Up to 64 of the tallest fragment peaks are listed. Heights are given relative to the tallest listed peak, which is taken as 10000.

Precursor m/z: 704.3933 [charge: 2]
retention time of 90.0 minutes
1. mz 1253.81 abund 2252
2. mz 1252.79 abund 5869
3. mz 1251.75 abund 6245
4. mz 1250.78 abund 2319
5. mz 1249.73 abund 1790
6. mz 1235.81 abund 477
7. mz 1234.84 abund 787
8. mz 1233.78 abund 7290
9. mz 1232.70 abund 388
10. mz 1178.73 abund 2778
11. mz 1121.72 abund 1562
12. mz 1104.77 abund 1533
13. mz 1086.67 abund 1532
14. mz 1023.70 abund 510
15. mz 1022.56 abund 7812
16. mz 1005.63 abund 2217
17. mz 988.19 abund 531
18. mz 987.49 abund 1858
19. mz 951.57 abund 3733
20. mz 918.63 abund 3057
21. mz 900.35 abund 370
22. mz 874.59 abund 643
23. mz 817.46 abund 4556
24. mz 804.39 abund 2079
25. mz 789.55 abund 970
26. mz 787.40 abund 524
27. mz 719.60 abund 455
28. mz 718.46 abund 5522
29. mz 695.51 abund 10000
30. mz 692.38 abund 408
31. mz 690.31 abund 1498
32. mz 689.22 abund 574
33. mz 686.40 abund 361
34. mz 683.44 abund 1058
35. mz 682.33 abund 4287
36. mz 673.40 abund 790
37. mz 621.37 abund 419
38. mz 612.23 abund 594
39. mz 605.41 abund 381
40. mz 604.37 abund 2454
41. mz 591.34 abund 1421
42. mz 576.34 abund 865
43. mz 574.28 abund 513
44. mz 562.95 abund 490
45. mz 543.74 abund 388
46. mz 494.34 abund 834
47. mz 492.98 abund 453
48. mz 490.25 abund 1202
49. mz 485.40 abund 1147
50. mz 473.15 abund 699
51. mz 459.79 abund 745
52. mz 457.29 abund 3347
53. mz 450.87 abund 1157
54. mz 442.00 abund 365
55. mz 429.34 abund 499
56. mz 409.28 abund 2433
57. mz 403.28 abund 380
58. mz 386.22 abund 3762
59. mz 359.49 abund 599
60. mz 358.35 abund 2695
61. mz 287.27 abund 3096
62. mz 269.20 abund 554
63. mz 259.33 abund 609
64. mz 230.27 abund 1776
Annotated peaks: 403.28 [y3 +VER], 490.25 [y4 +S], 591.34 [y5 +T], 690.31 [y6 +V], 804.39 [y7 +N], 951.57 [y8 +F], 1022.56 [y9 +A], 1121.72 [y10 +V], 287.27 [b1 +(+229.16)-G], 386.22 [b2 +V], 457.29 [b3 +A], 604.37 [b4 +F], 718.46 [b5 +N], 817.46 [b6 +V], 918.63 [b7 +T], 1005.63 [b8 +S], 1104.77 [b9 +V], 1233.78 [b10 +E], 574.28 [y5-NH3], 673.40 [y6-NH3], 787.40 [y7-NH3], 1086.67 [b9-H2O], 259.33 [a1], 358.35 [a2], 429.34 [a3], 576.34 [a4], 789.55 [a6], 695.51 [p-H2O²⁺], 605.41 [b4 iso1], 719.60 [b5 iso1], 1023.70 [y9 iso1], 1234.84 [b10 iso1]
Best hit: (+229.16)-GVAFNVTSVER - high
Modifications: a TMT 6/10/11-plex tag on the N-terminus
Calculated mass: 1406.7721 Da
Error: -0.0 ppm
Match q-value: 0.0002
Source protein: Acyl-CoA synthetase (PAPYR_4350, A0ABQ8UNM6)
Protein positions: 91-101
Taxon: Paratrimastix pyriformis
Order not fixed by the main ion series: none

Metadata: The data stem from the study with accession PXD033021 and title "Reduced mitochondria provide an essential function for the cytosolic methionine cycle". The sample was taken from Paratrimastix pyriformis. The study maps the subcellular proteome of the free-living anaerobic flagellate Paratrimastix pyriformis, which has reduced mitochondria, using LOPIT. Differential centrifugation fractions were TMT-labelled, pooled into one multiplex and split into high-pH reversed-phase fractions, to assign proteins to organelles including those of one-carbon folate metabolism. Sample conditions: material: cells; tmt channels: differential centrifugation subcellular fractions (LOPIT). Proteins were cut into peptides with trypsin. Instrument = Orbitrap Fusion; fragmentation = CID. MS2 resolution: low (0.5 m/z tolerance).